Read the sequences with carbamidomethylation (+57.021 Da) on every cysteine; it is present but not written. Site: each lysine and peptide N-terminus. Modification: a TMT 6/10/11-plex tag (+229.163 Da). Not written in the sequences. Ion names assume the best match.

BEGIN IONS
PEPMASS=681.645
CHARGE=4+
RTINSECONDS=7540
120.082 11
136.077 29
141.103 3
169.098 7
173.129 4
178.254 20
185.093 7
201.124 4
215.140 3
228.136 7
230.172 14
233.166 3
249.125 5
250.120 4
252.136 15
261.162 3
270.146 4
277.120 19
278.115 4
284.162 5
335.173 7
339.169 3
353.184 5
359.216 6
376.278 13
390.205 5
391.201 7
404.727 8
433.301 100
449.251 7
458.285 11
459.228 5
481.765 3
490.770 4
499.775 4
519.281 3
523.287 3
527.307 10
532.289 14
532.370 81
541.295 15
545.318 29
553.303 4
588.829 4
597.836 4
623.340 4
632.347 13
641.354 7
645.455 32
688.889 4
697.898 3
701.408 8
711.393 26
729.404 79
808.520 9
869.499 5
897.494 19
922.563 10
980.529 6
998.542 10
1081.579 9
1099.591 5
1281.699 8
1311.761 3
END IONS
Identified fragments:
* 433.301 = y2
* 532.370 = y3
* 729.404 = b5
* 645.455 = y4
* 545.318 = b3
* 136.077 = immonium Y
* 711.393 = b5-H2O
* 277.120 = int FE
* 897.494 = b7
* 252.136 = int PAT-H2O
* 230.172 = whole tag
* 376.278 = y1
* 458.285 = b2
* 120.082 = immonium F
* 998.542 = b8
* 922.563 = y6
* 527.307 = b3-H2O
* 808.520 = y5
* 1081.579 = b9-H2O
* 701.408 = a5
* 1281.699 = b11-H2O
* 169.098 = int PA
* 391.201 = int LNY
* 228.136 = int LN
* 185.093 = int SP
* 980.529 = b8-H2O
* 359.216 = b1
* 1099.591 = b9
* 353.184 = int PSPA
* 249.125 = int FE-CO
* 869.499 = a7
* 390.205 = int IFE
* 284.162 = int VSP
* 270.146 = int PAT
* 278.115 = int NY
* 173.129 = int LS-CO
* 250.120 = int NY-CO
* 201.124 = int LS
* 233.166 = int IF-CO
* 261.162 = int IF
* 141.103 = int PA-CO
* 215.140 = int TL
* 1311.761 = y9
Top hit: EVSPSPATTLSIFELNYLVGK 99%
PTMs: only the fixed ones; Elemental formula: C120[13C]8H205N25[15N]2O37; Calculated mass: 2722.5199 Da; Intensity explained: 82%; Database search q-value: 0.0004; Organism: Desulfitobacterium hafniense; Observed mass: 2722.551 Da; Stretches of unproven order: P4-S5, P6-A7, L10-I12, F13-L15

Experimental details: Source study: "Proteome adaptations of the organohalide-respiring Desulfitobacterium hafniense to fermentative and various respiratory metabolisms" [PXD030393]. Origin (species): Desulfitobacterium hafniense DCB-2. The sample: strain: DCB-2; material: cells; extract: OFF-Gel peptide fraction; fraction: 02. Protease for the digest: trypsin. These are HCD spectra acquired on Orbitrap Fusion Lumos.